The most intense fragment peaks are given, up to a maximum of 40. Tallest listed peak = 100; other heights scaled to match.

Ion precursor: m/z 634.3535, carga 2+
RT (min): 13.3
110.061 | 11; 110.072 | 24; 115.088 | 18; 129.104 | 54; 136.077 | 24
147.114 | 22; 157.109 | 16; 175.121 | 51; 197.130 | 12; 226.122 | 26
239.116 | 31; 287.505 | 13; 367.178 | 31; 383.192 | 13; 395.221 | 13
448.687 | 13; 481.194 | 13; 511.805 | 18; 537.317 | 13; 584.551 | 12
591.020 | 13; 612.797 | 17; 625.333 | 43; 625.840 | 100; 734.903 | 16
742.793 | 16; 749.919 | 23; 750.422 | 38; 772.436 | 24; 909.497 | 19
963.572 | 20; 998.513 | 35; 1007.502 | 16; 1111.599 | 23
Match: RIPELYHPSR (high, 99%)
Molecular formula: C57H90N18O15 | Calculated monoisotopic mass: 1266.6833 Da | Precursor mass error: +7.2 ppm | Intensity explained: 38% | Protein match: DNA polymerase I (polA, A0A8S0WPX1) | Position in protein: 886-895 | Protein's organism: Acididesulfobacillus acetoxydans | Observed mass: 1266.692 Da | Order not shown by the fragments: P3-Y6, P8-S9
Fragment ions: p-NH3++ = 625.840 | y1 = 175.121 | y8 = 998.513 | immonium H = 110.072 | b6 = 772.436 | immonium Y = 136.077 | y9 = 1111.599 | b7 = 909.497 | y1-H2O = 157.109

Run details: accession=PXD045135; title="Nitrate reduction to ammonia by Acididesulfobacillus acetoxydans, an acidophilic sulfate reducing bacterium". The sample comes from Acididesulfobacillus acetoxydans. Conditions of this sample: strain: DSM 29876; material: cells; medium: anoxic basal medium with glycerol and yeast extract; time: mid-exponential phase; treatment: nitrate as electron acceptor (20 mM nitrate). Proteins were digested with trypsin. The mass spectrometer used was Orbitrap Exploris 480, with HCD as the fragmentation method.